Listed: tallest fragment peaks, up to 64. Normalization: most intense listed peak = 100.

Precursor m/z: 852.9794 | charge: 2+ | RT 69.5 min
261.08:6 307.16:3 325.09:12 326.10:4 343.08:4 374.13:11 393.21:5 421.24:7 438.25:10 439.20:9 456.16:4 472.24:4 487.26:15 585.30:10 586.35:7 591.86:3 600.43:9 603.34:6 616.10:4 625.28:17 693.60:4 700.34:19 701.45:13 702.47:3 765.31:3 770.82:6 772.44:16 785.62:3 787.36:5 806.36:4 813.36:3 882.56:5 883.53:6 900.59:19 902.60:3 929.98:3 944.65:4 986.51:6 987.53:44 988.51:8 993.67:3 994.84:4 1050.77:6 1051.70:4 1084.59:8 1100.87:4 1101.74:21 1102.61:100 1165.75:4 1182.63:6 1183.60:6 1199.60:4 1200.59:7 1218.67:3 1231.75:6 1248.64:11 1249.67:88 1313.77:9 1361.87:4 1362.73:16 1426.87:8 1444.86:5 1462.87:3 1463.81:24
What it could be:
1. QLTIFN(deam)SQATIIIGGK (0.90)
2. QLTIFNSQ(deam)ATIIIGGK (0.05)
The site of the modification is ambiguous.
Calculated mass: 1703.9458 Da | Precursor mass error: -0.9 ppm | Intensity explained: 76% | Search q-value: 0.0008 | Residues whose order the peaks leave open: Q1-L2, G14-K16
Fragment assignments for the leading candidate: 261.08 [y3], 325.09 [b3-H2O], 343.08 [b3], 374.13 [y4], 438.25 [b4-H2O], 456.16 [b4], 487.26 [y5], 585.30 [b5-H2O], 600.43 [y6], 603.34 [b5], 625.28 [y12++], 700.34 [b6-H2O], 701.45 [y7], 702.47 [y7 13C], 772.44 [y8], 787.36 [b7-H2O], 882.56 [y9-H2O], 883.53 [y9-NH3], 900.59 [y9], 986.51 [b9-H2O], 987.53 [y10], 988.51 [y10 13C], 1084.59 [y11-H2O], 1102.61 [y11], 1200.59 [b11-H2O], 1218.67 [b11], 1231.75 [y12-H2O], 1249.67 [y12], 1313.77 [b12-H2O], 1362.73 [y13], 1426.87 [b13-H2O], 1444.86 [b13], 1463.81 [y14]

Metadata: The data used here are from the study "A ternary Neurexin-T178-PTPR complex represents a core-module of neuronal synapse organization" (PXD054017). Species listed for the study: Mus musculus and Rattus norvegicus. Brain or neuron membrane fractions solubilized in CL-91, affinity-purified, run briefly on SDS-PAGE, lanes cut in two sections, in-gel trypsin digest; nanoLC C18, acetic acid/acetonitrile gradient, Orbitrap Elite (CID top10) or Q Exactive HF-X (HCD top25), positive mode. Experimental condition: material: brain membrane fraction; treatment: affinity purification with anti-NRX1-3; method: Orbitrap Elite, CID top10. enzyme=trypsin. Which fragmentation method? CID. Low-resolution MS/MS; allow 0.5 m/z on fragment masses.